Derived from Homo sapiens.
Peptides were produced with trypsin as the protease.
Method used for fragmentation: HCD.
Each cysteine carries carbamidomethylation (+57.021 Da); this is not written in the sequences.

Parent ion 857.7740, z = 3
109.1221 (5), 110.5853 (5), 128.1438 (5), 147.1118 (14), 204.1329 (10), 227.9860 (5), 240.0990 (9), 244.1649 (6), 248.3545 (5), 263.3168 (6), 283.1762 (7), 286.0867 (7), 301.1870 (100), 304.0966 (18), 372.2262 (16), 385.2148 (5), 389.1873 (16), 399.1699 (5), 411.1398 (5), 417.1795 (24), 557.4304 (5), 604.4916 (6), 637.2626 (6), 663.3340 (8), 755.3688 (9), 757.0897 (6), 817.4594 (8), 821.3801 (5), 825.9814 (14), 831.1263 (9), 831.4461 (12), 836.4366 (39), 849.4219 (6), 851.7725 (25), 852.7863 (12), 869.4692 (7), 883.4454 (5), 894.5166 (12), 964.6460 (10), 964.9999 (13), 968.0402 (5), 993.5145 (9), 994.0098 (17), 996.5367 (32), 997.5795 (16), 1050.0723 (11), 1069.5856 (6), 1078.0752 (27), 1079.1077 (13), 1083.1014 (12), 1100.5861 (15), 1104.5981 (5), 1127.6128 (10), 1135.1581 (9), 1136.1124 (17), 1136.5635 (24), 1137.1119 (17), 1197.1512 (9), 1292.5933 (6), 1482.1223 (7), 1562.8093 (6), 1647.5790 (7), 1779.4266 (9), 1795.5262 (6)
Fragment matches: 301.1870 -> y_3; 996.5367 -> y_21^2+; 1078.0752 -> y_22^2+; 851.7725 -> precursor-H2O^3+; 417.1795 -> b_3; 304.0966 -> b_2; 389.1873 -> a_3; 372.2262 -> y_4; 147.1118 -> y_1; 825.9814 -> y_18^2+; 204.1329 -> y_2; 240.0990 -> b_2-CH4SO; 817.4594 -> y_18-NH3^2+; 283.1762 -> y_3-H2O; 286.0867 -> b_2-H2O; 637.2626 -> b_5; 968.0402 -> y_20^2+; 399.1699 -> b_3-H2O
Sequence: [Acetyl]-M[Oxidation]NLYGFHGGQRVGPVSAVGLTAPGK
Confidence in the match: good
Could also be: -
Formula: C114H179N33O33S
Mass error: -2.4 ppm
Cleavages seen: 9 of 24
Protein's organism: Homo sapiens
Order not fixed by the main ion series: M1-N2, F6-H7, G8-T21